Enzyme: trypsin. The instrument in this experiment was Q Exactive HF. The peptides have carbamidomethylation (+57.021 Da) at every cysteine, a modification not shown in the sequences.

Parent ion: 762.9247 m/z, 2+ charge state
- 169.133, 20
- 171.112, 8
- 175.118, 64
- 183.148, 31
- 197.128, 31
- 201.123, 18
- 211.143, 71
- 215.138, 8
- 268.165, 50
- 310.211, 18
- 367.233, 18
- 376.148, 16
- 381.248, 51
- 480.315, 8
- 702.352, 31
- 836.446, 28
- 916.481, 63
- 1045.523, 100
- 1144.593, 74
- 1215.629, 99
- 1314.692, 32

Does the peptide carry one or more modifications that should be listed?
The answer is no.

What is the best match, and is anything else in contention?
LPVAVETLEQQAAR
Confidence: confident, 99%

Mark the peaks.
169.133 [PV-CO internal] | 171.112 [VA internal] | 175.118 [y_1] | 183.148 [a_2] | 197.128 [PV internal] | 211.143 [b_2] | 215.138 [TL internal] | 268.165 [PVA internal] | 310.211 [b_3] | 367.233 [PVAV internal] | 381.248 [b_4] | 480.315 [b_5] | 702.352 [y_6] | 916.481 [y_8] | 1045.523 [y_9] | 1144.593 [y_10] | 1215.629 [y_11] | 1314.692 [y_12]

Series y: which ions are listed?
y1, y6, y8, y9, y10, y11 and y12.

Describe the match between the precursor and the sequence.
The m/z calculates to 762.9227, so the error is +2.7 ppm.